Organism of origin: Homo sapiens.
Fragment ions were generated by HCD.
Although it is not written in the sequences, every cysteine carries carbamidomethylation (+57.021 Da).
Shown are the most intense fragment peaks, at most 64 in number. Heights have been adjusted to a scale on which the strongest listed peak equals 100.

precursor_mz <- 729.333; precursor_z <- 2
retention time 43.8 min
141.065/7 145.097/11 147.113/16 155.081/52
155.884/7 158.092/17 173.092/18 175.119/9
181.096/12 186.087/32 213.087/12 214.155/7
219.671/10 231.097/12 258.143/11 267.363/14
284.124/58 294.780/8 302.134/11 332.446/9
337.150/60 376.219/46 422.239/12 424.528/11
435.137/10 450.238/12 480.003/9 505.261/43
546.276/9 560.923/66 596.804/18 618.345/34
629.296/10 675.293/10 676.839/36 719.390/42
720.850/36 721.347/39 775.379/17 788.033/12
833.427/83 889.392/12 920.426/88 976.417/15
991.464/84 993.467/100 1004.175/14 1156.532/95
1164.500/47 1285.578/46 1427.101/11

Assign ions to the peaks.
y1 at 147.113, y4 at 376.219, y5 at 505.261, y6 at 618.345, y7 at 719.390, y9 at 993.467, y10 at 1156.532, y11 at 1285.578, b2 at 173.092, b3 at 302.134, b2-H2O at 155.081, b3-H2O at 284.124, a2 at 145.097, TE-H2O internal at 213.087, TE internal at 231.097

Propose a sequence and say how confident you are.
ATEYCNTIEGTAK
Reliability: confident
Could also be: nothing close

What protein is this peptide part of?
Dynamin-1-like protein (DNM1L, O00429), residues 341 to 353.

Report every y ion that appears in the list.
y1, y4, y5, y6, y7, y9, y10 and y11.